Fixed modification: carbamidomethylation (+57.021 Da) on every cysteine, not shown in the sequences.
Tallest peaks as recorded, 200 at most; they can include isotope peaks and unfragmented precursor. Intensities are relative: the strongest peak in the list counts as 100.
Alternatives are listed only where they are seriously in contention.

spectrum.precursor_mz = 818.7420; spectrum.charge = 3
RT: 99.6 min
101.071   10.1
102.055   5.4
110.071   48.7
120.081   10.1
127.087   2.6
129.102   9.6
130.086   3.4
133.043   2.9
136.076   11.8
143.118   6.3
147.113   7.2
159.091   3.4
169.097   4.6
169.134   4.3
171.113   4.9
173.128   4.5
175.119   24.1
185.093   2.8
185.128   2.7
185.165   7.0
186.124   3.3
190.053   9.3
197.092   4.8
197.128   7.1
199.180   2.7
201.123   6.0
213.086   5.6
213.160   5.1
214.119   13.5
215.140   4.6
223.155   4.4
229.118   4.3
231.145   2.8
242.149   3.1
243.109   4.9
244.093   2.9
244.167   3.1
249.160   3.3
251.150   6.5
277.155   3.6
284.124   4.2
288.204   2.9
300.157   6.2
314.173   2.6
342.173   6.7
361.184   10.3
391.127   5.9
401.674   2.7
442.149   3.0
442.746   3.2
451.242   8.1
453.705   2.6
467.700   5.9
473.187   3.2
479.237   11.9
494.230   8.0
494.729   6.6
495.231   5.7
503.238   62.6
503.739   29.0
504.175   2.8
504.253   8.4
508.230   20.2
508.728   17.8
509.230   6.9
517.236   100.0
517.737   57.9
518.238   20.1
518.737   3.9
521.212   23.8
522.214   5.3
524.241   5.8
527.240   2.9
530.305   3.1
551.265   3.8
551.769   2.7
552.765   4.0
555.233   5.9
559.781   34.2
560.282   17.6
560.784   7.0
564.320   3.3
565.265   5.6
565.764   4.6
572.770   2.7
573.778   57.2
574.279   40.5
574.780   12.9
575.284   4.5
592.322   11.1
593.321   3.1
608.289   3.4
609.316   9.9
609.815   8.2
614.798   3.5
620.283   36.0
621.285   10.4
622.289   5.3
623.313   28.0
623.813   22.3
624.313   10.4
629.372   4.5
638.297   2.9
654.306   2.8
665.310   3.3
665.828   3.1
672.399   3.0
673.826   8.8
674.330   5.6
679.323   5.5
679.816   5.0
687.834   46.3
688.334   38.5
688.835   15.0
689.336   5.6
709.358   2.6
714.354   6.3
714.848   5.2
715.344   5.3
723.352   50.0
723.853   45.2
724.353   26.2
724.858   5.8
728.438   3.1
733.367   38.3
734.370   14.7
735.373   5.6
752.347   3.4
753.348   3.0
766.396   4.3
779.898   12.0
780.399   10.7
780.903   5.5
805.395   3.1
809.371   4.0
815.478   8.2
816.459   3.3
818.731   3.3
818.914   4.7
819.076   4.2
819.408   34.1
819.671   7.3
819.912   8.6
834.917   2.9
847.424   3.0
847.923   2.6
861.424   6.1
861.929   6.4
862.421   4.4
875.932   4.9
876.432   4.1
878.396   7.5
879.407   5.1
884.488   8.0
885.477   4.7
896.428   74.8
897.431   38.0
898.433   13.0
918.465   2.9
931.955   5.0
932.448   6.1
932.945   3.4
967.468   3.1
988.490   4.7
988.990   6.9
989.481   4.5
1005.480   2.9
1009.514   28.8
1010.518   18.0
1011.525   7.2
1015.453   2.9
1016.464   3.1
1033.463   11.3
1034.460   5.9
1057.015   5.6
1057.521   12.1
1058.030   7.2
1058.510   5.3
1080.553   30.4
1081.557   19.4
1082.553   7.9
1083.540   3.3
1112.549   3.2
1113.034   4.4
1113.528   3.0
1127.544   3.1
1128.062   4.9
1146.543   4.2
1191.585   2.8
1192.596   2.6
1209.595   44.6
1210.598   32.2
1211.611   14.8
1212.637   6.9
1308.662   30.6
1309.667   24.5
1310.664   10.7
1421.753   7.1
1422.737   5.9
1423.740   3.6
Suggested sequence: VNQHLCGSHLVEALYLVCGER (prob. 99%)
Mods: only the fixed ones
Formula: C105H168N32O32S2
Precursor mass error: +4.0 ppm
Specificity: one end was not made by the enzyme
Peak labels: 101.071 [Q immonium], 102.055 [E immonium], 110.071 [H immonium], 133.043 [C(cam) immonium], 136.076 [Y immonium], 175.119 [y1], 185.128 [internal-AL], 185.165 [internal-LV-CO], 186.124 [a2], 197.092 [b2-NH3], 201.123 [internal-VE-CO], 213.160 [internal-LV], 214.119 [b2], 223.155 [internal-HL-CO], 229.118 [internal-VE], 243.109 [internal-NQ], 249.160 [internal-LY-CO], 251.150 [internal-HL], 277.155 [internal-LY], 300.157 [internal-VEA], 314.173 [internal-EAL], 342.173 [b3], 361.184 [y3], 442.149 [internal-CGSH], 451.242 [a4], 479.237 [b4], 508.230 [b9-H2O++], 508.728 [b9-H2O++ iso1], 509.230 [b9-H2O++ iso2], 517.236 [b9++], 517.737 [b9++ iso1], 518.238 [b9++ iso2], 518.737 [b9++ iso3], 521.212 [y4], 522.214 [y4 iso1], 565.265 [b10-NH3++], 565.764 [b10-NH3++ iso1], 573.778 [b10++], 574.279 [b10++ iso1], 574.780 [b10++ iso2], 575.284 [b10++ iso3], 592.322 [b5], 593.321 [b5 iso1], 614.798 [b11-NH3++], 620.283 [y5], 621.285 [y5 iso1], 622.289 [y5 iso2], 623.313 [b11++], 623.813 [b11++ iso1], 624.313 [b11++ iso2], 679.323 [b12-NH3++], 687.834 [b12++], 688.334 [b12++ iso1], 688.835 [b12++ iso2], 689.336 [b12++ iso3], 714.354 [b13-H2O++], 723.352 [b13++], 723.853 [b13++ iso1], 724.353 [a6], 733.367 [y6], 734.370 [y6 iso1], 735.373 [y6 iso2], 752.347 [b6], 753.348 [b6 iso1], 779.898 [b14++], 780.399 [b14++ iso1], 780.903 [b14++ iso2], 809.371 [b7], 861.424 [b15++], 861.929 [b15++ iso1], 878.396 [b8-H2O], 896.428 [y7], 897.431 [y7 iso1], 898.433 [y7 iso2], 931.955 [y16++], 988.490 [y17++], 988.990 [y17++ iso1], 1009.514 [y8], 1010.518 [y8 iso1], 1011.525 [y8 iso2], 1015.453 [b9-H2O], 1016.464 [b9-H2O iso1], 1033.463 [b9], 1034.460 [b9 iso1], 1057.015 [y18++], 1057.521 [y18++ iso1], 1058.030 [y18++ iso2], 1080.553 [y9], 1081.557 [y9 iso1], 1082.553 [y9 iso2], 1146.543 [b10], 1191.585 [y10-H2O], 1192.596 [y10-H2O iso1], 1209.595 [y10], 1210.598 [y10 iso1], 1211.611 [y10 iso2], 1308.662 [y11], 1309.667 [y11 iso1], 1310.664 [y11 iso2], 1421.753 [y12]

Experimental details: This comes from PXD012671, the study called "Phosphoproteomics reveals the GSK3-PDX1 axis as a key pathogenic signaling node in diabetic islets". Organisms in this study: Homo sapiens and Mus musculus. Conditions of this sample: material: pancreatic islets. For digestion, trypsin was used. Setup: Q Exactive, HCD.